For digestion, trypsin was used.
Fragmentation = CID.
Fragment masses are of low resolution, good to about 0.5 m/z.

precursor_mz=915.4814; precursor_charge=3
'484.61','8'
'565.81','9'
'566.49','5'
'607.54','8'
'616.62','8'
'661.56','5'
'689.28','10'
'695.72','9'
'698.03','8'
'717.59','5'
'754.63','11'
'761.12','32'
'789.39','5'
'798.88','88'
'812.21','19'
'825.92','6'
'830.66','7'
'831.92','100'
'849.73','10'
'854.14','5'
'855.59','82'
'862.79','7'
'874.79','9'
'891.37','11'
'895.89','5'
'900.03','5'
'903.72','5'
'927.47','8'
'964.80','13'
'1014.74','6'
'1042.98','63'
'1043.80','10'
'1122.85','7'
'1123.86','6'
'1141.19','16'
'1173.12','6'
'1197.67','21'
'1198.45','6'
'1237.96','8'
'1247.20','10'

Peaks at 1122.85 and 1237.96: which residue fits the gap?
The difference is 115.11, which corresponds to aspartate (D), residue mass 115.03.

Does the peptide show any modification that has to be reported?
Yes. Mods: a TMTpro tag on the N-terminus.

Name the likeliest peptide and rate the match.
[TMTpro]-APDELHYTYLDTFGRPVIVAY (almost certain)

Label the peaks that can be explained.
661.56 [y6], 874.79 [y8 +GR], 1122.85 [y10 +TF], 1237.96 [y11 +D], 1014.74 [y17^2], 717.59 [b4], 830.66 [b5 +L], 484.61 [b6^2 +H], 565.81 [b7^2 +Y], 616.62 [b8^2 +T], 698.03 [b9^2 +Y], 754.63 [b10^2 +L], 812.21 [b11^2 +D], 862.79 [b12^2 +T], 964.80 [b14^2 +FG], 1042.98 [b15^2 +R], 695.72 [b15^3], 761.12 [b17^3 +PV], 798.88 [b18^3 +I], 831.92 [b19^3 +V], 855.59 [b20^3 +A]

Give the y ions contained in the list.
y6, y8, y10, y11 and y17.